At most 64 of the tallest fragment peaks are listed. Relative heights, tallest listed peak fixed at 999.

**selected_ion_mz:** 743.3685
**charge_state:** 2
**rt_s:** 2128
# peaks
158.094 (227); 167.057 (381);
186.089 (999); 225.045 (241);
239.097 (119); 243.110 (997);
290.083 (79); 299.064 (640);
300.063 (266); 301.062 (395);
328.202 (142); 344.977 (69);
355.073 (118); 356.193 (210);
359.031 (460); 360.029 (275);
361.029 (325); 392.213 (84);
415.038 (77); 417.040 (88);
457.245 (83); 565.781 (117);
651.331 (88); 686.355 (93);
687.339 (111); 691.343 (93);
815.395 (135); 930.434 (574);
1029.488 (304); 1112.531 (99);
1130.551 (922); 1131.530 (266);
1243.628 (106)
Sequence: NAGITVDQSHAGTSK
P(correct): 0.99
Elemental formula: C60H100N20O24
Calculated mass: 1484.7219 Da
Mass error: +0.3 ppm
Explained intensity: 57%
Backbone bonds with an ion: 9 of 14
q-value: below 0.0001
Measured neutral mass: 1484.722 Da
Order taken from the database: S9-A11, G12-K15
Peak assignments: {"158.09": "a2", "186.09": "b2", "243.11": "b3", "328.20": "a4", "356.19": "b4", "392.21": "y4", "457.25": "b5", "565.78": "y11++", "686.36": "y14++", "687.34": "y7", "815.40": "y8", "930.43": "y9", "1029.49": "y10", "1112.53": "y11-H2O", "1130.55": "y11", "1243.63": "y12"}

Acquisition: Digested with trypsin. What were the spectra measured on? Q Exactive.